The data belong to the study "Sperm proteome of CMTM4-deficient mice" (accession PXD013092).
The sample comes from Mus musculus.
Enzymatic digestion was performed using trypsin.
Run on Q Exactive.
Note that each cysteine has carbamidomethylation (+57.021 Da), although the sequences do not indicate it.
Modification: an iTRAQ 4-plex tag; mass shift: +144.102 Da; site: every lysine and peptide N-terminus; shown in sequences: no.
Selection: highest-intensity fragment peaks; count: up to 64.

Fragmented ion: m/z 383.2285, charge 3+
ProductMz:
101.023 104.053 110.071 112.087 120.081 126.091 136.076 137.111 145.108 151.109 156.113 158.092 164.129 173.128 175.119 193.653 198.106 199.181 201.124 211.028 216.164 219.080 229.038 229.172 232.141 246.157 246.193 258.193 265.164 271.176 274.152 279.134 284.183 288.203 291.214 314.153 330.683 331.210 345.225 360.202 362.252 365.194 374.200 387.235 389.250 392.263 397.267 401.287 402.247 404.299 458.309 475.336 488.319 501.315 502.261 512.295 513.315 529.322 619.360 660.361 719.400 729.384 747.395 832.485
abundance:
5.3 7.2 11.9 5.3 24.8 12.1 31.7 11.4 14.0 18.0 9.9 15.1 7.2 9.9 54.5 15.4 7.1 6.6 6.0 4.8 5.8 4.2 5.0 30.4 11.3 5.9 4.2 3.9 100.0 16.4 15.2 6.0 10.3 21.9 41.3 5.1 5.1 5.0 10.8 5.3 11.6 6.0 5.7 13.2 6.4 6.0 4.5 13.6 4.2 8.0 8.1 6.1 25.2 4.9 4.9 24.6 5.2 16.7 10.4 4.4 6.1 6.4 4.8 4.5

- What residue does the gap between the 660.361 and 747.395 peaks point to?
  The peaks are 87.034 apart, matching serine (S) with residue mass 87.032.

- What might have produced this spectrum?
  RLDMSLLR (confidence 0.99)

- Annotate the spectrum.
  104.053 -> immonium M, 112.087 -> immonium R-NH3, 145.108 -> cleaved tag, 151.109 -> b1++, 158.092 -> y1-NH3, 173.128 -> int SL-CO, 175.119 -> y1, 201.124 -> int SL, 219.080 -> int MS, 265.164 -> b3++, 271.176 -> y2-NH3, 288.203 -> y2, 330.683 -> b4++, 365.194 -> b5-H2O++, 374.200 -> b5++, 397.267 -> b2-NH3, 401.287 -> y3, 488.319 -> y4, 512.295 -> b3-NH3, 529.322 -> b3, 619.360 -> y5, 660.361 -> b4, 719.400 -> a5, 729.384 -> b5-H2O, 747.395 -> b5

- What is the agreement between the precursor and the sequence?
  Calculated m/z 383.2294 implies an error of -2.5 ppm.

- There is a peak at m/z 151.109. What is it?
  The peak at m/z 151.109 is b1++: the first residue (R), charge 2+.

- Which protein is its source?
  Dynein axonemal heavy chain 2 (Dnah2, P0C6F1), residues 648 to 655.